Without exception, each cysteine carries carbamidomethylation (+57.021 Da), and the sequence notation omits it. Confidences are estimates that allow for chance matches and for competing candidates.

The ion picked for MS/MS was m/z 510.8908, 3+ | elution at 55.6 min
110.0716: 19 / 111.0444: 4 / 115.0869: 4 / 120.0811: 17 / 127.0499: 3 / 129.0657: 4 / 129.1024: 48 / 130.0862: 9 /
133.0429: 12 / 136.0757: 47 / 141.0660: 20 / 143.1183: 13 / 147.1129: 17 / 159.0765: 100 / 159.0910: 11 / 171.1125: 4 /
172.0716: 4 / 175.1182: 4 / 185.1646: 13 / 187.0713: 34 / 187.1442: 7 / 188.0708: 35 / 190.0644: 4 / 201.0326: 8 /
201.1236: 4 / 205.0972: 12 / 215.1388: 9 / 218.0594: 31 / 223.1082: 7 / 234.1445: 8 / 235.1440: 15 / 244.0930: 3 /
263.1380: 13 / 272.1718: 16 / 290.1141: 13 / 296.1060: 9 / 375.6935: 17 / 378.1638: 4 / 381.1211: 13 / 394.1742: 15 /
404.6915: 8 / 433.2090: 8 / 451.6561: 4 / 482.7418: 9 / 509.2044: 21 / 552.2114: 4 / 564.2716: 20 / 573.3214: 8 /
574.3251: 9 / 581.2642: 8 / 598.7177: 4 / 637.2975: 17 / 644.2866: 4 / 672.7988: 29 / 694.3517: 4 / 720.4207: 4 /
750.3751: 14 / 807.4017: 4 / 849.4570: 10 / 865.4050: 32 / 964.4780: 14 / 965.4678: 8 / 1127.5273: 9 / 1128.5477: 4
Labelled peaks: y1 +K (147.1129) | y2 +S (234.1445) | y3 +C (394.1742) | y4 +D (509.2044) | y5 +K (637.2975) | y6 +L (750.3751) | y6++ (375.6935) | y7 +D (865.4050) | y7++ (433.2090) | y8 +V (964.4780) | y8++ (482.7418) | y9 +Y (1127.5273) | y9++ (564.2716) | y10++ +C (644.2866) | y11++ +G (672.7988) | b2 +DA (187.0713) | b3 +G (244.0930) | y1-H2O (129.1024) | y1-NH3 (130.0862) | a2 (159.0765) | int AG (129.0657) | int GC-CO (190.0644) | int GC (218.0594) | int YV-CO (235.1440) | int YV (263.1380) | int YVD (378.1638) | int GCY (381.1211) | immonium C(cam) (133.0429) | immonium Y (136.0757)
Match: DAGCYVDLKDCSK (prob. 99%)
PTMs: only the fixed ones; Share of listed intensity explained: 64%; Backbone bonds with an ion: 11 of 12; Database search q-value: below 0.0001; Precursor neutral mass: 1529.651 Da; Stretches of unproven order: D1-A2

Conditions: The sample material stems from Nematostella vectensis. Digestion of the proteins employed trypsin. Recorded with HCD fragmentation (instrument: Q Exactive).